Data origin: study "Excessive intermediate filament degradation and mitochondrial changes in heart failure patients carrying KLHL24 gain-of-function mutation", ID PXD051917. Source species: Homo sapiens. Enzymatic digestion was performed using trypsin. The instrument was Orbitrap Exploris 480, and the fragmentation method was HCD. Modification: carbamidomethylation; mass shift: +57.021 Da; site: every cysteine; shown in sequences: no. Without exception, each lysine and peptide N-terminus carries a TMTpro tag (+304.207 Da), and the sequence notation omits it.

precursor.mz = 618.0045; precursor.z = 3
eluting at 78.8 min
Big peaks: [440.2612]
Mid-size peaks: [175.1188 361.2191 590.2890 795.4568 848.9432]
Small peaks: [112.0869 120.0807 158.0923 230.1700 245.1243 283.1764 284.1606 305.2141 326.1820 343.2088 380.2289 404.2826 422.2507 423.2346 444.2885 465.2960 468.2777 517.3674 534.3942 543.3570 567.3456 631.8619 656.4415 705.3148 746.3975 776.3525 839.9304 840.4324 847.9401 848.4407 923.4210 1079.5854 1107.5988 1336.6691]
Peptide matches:
1. RVLQQFADNDVSR: very strong, 99%
Formula: C73[13C]7H131N23[15N]2O25
Bonds covered: 6 of 12
Protein match: Peroxisomal multifunctional enzyme type 2 (HSD17B4, P51659)
Order not shown by the fragments: R1-Q5, N9-D10, V11-S12
Assigned peaks:
* 112.09 = immonium R-17
* 120.08 = immonium F
* 158.09 = y1-17
* 175.12 = y1
* 245.12 = y2-17
* 305.21 = cleaved tag
* 343.21 = y3-18
* 361.22 = y3
* 465.30 = b5(2+)
* 543.36 = b2-17
* 590.29 = y5
* 631.86 = b8(2+)
* 656.44 = b3-17
* 705.31 = y6
* 746.40 = b10(2+)
* 776.35 = y7
* 923.42 = y8